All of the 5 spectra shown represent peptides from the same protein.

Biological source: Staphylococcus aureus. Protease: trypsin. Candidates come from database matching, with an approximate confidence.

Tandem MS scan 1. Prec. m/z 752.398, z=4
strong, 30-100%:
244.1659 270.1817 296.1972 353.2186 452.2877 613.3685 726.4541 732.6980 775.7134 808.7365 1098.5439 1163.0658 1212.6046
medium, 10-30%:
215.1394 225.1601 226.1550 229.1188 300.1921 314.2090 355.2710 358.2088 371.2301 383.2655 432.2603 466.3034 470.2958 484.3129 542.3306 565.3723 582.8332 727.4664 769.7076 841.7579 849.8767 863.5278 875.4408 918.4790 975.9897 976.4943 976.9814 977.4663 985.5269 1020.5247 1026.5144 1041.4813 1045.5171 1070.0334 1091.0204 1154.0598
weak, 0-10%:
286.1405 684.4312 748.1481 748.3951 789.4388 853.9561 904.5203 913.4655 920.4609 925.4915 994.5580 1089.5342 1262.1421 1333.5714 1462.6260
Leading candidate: IGVLTVVEGSTDEEAARDVAMHIAAINPK [0.99]
Fragment ions: internal-LT = 215.1394, y2-H2O = 226.1550, internal-VE = 229.1188, y2 = 244.1659, b3 = 270.1817, internal-VEG = 286.1405, internal-VLT-H2O = 296.1972, internal-TVV = 300.1921, internal-VLT = 314.2090, a4 = 355.2710, y3 = 358.2088, internal-GVLT = 371.2301, b4 = 383.2655, y8²⁺ = 432.2603, b5-H2O = 466.3034, b5 = 484.3129, y5 = 542.3306, b6-H2O = 565.3723, y11²⁺ = 582.8332, y6 = 613.3685, y7 = 726.4541, y21³⁺ = 732.6980, p-NH3⁴⁺ = 748.1481, p-NH3⁴⁺ 13C = 748.3951, y22³⁺ = 775.7134, y15²⁺ = 789.4388, y23³⁺ = 808.7365, y24³⁺ = 841.7579, y16²⁺ = 853.9561, y25³⁺ = 875.4408, y17²⁺ = 918.4790, y18²⁺ = 975.9897, y18²⁺ 13C = 976.4943, y9 = 994.5580, y19²⁺ = 1026.5144, y20²⁺ = 1070.0334, y21-H2O²⁺ = 1089.5342, y21²⁺ = 1098.5439, y22-H2O²⁺ = 1154.0598, y22²⁺ = 1163.0658, y23²⁺ = 1212.6046, y24²⁺ = 1262.1421

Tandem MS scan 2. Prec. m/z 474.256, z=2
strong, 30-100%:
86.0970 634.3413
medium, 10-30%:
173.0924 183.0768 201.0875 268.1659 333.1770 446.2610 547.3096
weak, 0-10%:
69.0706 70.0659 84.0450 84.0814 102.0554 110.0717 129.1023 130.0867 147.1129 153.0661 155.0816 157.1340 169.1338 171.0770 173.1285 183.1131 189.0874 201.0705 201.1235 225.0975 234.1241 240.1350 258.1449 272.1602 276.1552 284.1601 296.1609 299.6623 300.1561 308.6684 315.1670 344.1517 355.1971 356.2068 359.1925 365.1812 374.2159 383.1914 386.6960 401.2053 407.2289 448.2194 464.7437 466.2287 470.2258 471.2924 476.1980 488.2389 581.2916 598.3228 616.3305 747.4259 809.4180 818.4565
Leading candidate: EAISTIGEK [0.99]
Fragment ions: Imm-E-H2O = 84.0450, Imm-K-NH3 = 84.0814, Imm-L/I = 86.0970, a1 = 102.0554, y1-H2O = 129.1023, y1-NH3 = 130.0867, y1 = 147.1129, internal-ST-H2O = 171.0770, a2 = 173.0924, internal-IS-CO = 173.1285, b2-H2O = 183.0768, internal-IS-H2O = 183.1131, internal-ST = 189.0874, b2 = 201.0875, internal-IS = 201.1235, y2-H2O = 258.1449, internal-AIS = 272.1602, y2 = 276.1552, b3-H2O = 296.1609, internal-IGE = 300.1561, y6-H2O²⁺ = 308.6684, y3-H2O = 315.1670, y3 = 333.1770, internal-STIG = 359.1925, y7²⁺ = 374.2159, b4-H2O = 383.1914, b4 = 401.2053, y4 = 446.2610, y5 = 547.3096, y6-H2O = 616.3305, y6 = 634.3413, y7 = 747.4259, y8 = 818.4565

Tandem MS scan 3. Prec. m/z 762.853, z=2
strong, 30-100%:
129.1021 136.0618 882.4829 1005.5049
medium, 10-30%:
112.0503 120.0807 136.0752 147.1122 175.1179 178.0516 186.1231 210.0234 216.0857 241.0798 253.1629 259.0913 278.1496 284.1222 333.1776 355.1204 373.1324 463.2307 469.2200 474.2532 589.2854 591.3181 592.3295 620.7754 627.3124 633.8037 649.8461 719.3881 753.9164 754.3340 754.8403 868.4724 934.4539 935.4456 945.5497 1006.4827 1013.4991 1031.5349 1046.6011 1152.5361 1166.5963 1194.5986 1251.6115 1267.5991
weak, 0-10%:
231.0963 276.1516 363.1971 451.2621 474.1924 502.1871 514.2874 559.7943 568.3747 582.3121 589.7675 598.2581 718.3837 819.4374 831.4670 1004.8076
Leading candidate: EENFADEVKGQMK [0.99]
Fragment ions: Imm-F = 120.0807, y1-H2O = 129.1021, y1 = 147.1122, a2 = 231.0963, b2-H2O = 241.0798, b2 = 259.0913, y2 = 278.1496, b3-H2O = 355.1204, b3 = 373.1324, y4 = 463.2307, b4-H2O = 502.1871, y5 = 591.3181, y11²⁺ = 633.8037, p-NH3²⁺ = 754.3340, y7 = 819.4374, y8 = 934.4539, y9 = 1005.5049

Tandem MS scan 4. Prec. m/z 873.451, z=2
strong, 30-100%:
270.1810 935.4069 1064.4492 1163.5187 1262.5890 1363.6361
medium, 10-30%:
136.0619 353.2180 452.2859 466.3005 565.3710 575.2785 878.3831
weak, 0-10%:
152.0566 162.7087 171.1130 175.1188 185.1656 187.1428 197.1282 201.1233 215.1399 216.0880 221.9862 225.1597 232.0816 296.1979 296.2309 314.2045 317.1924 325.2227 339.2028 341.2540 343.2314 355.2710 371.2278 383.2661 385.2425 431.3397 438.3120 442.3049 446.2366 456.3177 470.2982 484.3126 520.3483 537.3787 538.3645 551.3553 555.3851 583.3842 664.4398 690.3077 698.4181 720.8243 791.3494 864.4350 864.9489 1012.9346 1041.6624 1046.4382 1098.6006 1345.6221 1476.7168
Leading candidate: IGVLTVVEGSTDEEAAR [0.99]
Fragment ions: b2 = 171.1130, y1 = 175.1188, internal-LT-CO = 187.1428, internal-LT-H2O = 197.1282, internal-TV = 201.1233, internal-LT = 215.1399, b3 = 270.1810, y3 = 317.1924, a4 = 355.2710, internal-GVLT = 371.2278, b4 = 383.2661, y4 = 446.2366, a5 = 456.3177, b5-H2O = 466.3005, b5 = 484.3126, a6 = 555.3851, b6-H2O = 565.3710, y5 = 575.2785, b6 = 583.3842, b7-H2O = 664.4398, y6 = 690.3077, y7 = 791.3494, y8 = 878.3831, y9 = 935.4069, y10-H2O = 1046.4382, y10 = 1064.4492, y11 = 1163.5187, y12 = 1262.5890, y13-H2O = 1345.6221, y13 = 1363.6361, y14 = 1476.7168

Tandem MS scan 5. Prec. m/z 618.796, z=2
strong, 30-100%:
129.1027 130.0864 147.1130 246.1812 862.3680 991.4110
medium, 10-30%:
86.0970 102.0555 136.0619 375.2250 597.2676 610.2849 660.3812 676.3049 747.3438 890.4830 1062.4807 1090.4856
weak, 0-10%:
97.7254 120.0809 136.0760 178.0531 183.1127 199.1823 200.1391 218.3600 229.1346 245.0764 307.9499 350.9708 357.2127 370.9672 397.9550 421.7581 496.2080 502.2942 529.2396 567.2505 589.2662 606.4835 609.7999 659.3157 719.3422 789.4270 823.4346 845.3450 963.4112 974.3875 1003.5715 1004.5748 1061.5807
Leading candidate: REENFADEVK [0.99]
Fragment ions: Imm-E = 102.0555, Imm-F = 120.0809, y1-H2O = 129.1027, y1-NH3 = 130.0864, y1 = 147.1130, internal-DE = 245.0764, y2 = 246.1812, y3-H2O = 357.2127, y3 = 375.2250, b8²⁺ = 496.2080, b4 = 529.2396, p-NH3²⁺ = 610.2849, b5 = 676.3049, a6 = 719.3422, b6 = 747.3438, b7-NH3 = 845.3450, b7 = 862.3680, a8 = 963.4112, b8-NH3 = 974.3875, b8 = 991.4110, y9-H2O = 1062.4807, b9 = 1090.4856

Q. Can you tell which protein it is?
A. Elongation factor Ts (tsf, P64054).

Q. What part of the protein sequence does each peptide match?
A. EAISTIGEK (128-136), IGVLTVVEGSTDEEAAR (163-179), IGVLTVVEGSTDEEAARDVAMHIAAINPK (163-191), REENFADEVK (280-289), EENFADEVKGQMK (281-293).

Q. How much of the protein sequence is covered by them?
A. They account for 52 of the protein's 293 residues (18%).